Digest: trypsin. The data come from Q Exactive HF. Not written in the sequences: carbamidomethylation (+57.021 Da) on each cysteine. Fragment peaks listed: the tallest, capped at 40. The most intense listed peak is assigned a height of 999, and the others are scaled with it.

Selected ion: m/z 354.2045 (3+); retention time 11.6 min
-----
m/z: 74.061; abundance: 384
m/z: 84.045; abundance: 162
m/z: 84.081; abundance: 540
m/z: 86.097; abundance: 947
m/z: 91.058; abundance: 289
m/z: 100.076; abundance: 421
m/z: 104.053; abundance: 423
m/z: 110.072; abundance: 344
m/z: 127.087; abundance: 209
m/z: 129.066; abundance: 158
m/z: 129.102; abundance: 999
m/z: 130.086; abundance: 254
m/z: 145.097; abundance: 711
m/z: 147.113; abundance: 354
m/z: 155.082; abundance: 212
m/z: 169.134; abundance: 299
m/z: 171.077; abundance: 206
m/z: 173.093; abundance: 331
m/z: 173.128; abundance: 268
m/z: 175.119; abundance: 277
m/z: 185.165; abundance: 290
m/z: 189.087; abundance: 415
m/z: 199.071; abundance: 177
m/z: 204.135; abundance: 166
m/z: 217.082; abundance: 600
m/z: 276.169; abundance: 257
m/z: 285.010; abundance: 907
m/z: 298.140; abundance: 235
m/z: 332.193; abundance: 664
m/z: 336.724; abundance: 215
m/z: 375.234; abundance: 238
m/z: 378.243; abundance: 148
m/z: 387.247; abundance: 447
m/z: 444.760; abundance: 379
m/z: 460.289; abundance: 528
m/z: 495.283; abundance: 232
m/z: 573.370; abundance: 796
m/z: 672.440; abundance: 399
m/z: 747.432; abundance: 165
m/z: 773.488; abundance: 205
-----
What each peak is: y_1 +K = 147.11; y_1^2+ = 74.06; y_2 +G = 204.14; y_4 +GA = 332.19; y_5 +K = 460.29; y_6 +I = 573.37; y_7 +V = 672.44; y_7^2+ = 336.72; y_8 +T = 773.49; y_8^2+ = 387.25; y_9^2+ +D = 444.76; y_10^2+ +T = 495.28; b_2 +AT = 173.09; y_1-H2O = 129.10; y_1-NH3 = 130.09; y_8-H2O^2+ = 378.24; b_2-H2O = 155.08; a_2 = 145.10; internal GA = 129.07; internal TD-CO = 189.09; internal TD-H2O = 199.07; internal TD = 217.08; immonium K-NH3 = 84.08; immonium L/I = 86.10
Shortlist:
#1 ATDTVIKGAGK, probability 99%
Mods: none | Molecular formula: C45H81N13O16 | Monoisotopic mass: 1059.5924 Da | Backbone bonds with an ion: 9 of 10